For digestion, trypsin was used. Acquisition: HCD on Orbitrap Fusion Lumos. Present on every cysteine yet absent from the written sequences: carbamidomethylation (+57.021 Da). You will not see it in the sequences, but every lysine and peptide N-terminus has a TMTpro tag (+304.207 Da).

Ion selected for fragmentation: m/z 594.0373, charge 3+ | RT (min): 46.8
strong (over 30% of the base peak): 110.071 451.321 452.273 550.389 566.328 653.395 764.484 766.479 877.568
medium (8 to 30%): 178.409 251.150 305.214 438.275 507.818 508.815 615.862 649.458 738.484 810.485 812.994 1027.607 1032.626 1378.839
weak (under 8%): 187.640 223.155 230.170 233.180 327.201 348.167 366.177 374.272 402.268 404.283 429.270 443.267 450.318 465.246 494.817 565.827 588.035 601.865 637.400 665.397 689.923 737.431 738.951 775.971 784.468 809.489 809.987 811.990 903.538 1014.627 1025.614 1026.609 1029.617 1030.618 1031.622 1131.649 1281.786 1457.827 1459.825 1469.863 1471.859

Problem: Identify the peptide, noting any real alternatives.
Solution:
  PPPGLHLDVVK (prob. 0.99)

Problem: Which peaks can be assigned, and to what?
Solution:
* 451.32 = y1 +K
* 550.39 = y2 +V
* 649.46 = y3 +V
* 764.48 = y4 +D
* 877.57 = y5 +L
* 1014.63 = y6 +H
* 507.82 = y6(2+)
* 1281.79 = y9 +PGL
* 1378.84 = y10 +P
* 689.92 = y10(2+)
* 402.27 = b1 +P
* 653.40 = b4 +PPG
* 766.48 = b5 +L
* 903.54 = b6 +H
* 452.27 = b6(2+)
* 508.82 = b7(2+) +L
* 1131.65 = b8 +D
* 566.33 = b8(2+)
* 615.86 = b9(2+) +V
* 665.40 = b10(2+) +V
* 443.27 = b6-18(2+)
* 374.27 = a1
* 738.48 = a5
* 588.04 = precursor-18(3+)
* 223.16 = internal LH-28
* 251.15 = internal LH
* 366.18 = internal HLD
* 465.25 = internal HLDV
* 110.07 = imm H
* 305.21 = tag ion

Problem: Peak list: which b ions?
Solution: b1, b4, b5, b6, b7, b8, b9 and b10.

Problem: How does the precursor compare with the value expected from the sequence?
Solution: We calculate m/z 594.0374, so the error is -0.2 ppm.

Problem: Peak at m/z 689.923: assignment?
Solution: mz=689.923; ion=y10(2+); description=the last 10 residues (PPGLHLDVVK), charge 2+

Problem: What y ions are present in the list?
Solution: y1, y2, y3, y4, y5, y6, y9 and y10.